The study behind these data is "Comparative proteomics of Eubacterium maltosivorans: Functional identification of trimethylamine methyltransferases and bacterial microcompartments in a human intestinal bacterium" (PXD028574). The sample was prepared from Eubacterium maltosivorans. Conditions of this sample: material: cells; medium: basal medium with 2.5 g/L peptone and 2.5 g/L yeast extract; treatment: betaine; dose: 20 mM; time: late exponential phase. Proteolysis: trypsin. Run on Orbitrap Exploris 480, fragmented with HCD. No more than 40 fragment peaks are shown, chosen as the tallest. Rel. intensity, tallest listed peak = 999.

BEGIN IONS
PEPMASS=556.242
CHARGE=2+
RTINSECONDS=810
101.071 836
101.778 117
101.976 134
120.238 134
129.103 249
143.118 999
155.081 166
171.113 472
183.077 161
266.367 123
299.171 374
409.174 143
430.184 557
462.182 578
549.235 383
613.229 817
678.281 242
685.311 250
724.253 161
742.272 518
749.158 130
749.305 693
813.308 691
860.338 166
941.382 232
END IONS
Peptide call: GLQAEGM(+15.99)M(+15.99)DK 0.99
Mods: oxidation on M7 and oxidation on M8; Molecular formula: C43H74N12O18S2; Theoretical neutral mass: 1110.4685 Da; Intensity explained: 69%; Bonds covered: 5 of 9; Protein: CsbD family protein (CPZ25_002860, A0A4P9C4G3); Position in protein: 27-36; Taxon: Eubacterium maltosivorans
Fragment annotation: imm. Q at 101.07, y1-H2O at 129.10, a2 at 143.12, b2 at 171.11, b3 at 299.17, y3 at 409.17, y8-H2O²⁺ at 462.18, y5-CH4SO at 549.24, y5 at 613.23, y6-H2O at 724.25, y6 at 742.27, y7 at 813.31, y8 at 941.38